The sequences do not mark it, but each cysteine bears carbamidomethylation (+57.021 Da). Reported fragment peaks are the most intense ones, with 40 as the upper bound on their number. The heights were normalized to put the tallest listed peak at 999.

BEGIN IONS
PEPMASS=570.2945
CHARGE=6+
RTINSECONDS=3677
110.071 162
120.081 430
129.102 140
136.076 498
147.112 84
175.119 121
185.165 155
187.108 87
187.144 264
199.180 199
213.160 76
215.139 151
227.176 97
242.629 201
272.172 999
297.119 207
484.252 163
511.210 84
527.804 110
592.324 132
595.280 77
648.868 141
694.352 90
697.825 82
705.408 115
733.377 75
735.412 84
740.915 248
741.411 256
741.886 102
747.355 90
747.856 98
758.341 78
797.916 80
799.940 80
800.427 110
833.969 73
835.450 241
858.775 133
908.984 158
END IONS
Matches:
- VITFHKKEPFELEAFYTNLHEVPYPDPR (confidence 90%)
Mods: none | Precursor mass error: -0.2 ppm | From protein: Heat shock 70 kDa protein 4L (Hspa4l, P48722) | Position in protein: 431-458
Peak assignments: [(110.071, "imm. H"), (120.081, "imm. F"), (136.076, "imm. Y"), (175.119, "y1"), (185.165, "a2"), (187.144, "internal IT-CO"), (213.160, "b2"), (215.139, "internal IT"), (242.629, "y4 2+"), (272.172, "y2"), (484.252, "y4"), (735.412, "b12 2+"), (799.940, "b13 2+"), (835.450, "b14 2+"), (858.775, "b21 3+"), (908.984, "b15 2+")]

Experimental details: The study's record names Homo sapiens and Mus musculus. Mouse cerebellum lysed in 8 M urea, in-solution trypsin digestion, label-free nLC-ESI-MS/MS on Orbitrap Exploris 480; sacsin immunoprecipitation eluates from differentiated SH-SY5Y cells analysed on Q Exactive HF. The protease used was trypsin. Fragment ions were generated by HCD.